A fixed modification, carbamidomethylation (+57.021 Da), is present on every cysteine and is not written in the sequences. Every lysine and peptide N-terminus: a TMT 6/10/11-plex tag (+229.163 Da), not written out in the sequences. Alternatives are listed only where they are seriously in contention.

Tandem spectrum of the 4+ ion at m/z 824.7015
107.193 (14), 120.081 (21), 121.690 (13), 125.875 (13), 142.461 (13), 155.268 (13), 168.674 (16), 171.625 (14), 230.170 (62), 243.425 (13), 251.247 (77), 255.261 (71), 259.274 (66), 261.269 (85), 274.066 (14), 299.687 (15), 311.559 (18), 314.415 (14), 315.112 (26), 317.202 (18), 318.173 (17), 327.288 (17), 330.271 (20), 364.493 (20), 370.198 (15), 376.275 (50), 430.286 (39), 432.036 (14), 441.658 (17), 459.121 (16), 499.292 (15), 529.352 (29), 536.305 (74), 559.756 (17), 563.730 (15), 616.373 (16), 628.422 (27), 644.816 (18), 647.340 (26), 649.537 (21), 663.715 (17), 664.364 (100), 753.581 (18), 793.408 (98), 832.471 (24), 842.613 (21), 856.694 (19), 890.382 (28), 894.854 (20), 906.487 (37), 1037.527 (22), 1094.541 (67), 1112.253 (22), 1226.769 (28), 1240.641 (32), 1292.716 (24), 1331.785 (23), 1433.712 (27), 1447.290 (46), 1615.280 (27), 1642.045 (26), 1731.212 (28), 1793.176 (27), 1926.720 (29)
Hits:
1) SIVVASGKPGCFIAGADIGMLEQCK (prob. 0.90)
Mods: only the fixed ones | Molecular formula: C136[13C]12H246N33[15N]3O41S3 | Calculated monoisotopic mass: 3294.7747 Da | From protein: Trifunctional enzyme subunit alpha, mitochondrial (MGAL_10B033388, A0A8B6CMG1) | Position in protein: 86-110 | Species: Mytilus galloprovincialis | Measured neutral mass: 3294.777 Da | Termini: one end was not made by the enzyme | Order not fixed by the main ion series: A5-I18
Annotation: [(120.081, "imm(F)"), (230.170, "cleaved tag"), (315.112, "int. PGC"), (317.202, "b1"), (376.275, "y1"), (430.286, "b2"), (529.352, "b3"), (536.305, "y2"), (628.422, "b4"), (647.340, "y3-NH3"), (664.364, "y3"), (793.408, "y4"), (906.487, "y5"), (1037.527, "y6"), (1094.541, "y7")]

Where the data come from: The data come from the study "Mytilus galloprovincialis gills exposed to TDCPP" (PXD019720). The sample is from Mytilus galloprovincialis. Sample details: run type: fraction series; material: gills; mixed conditions: control, solvent control (acetone) and TDCPP 10 µg/L at 7 and 28 days; extract: high pH reversed-phase peptide fraction; fraction: fraction 7. Protease for the digest: trypsin. For these measurements the instrument was LTQ Orbitrap Elite.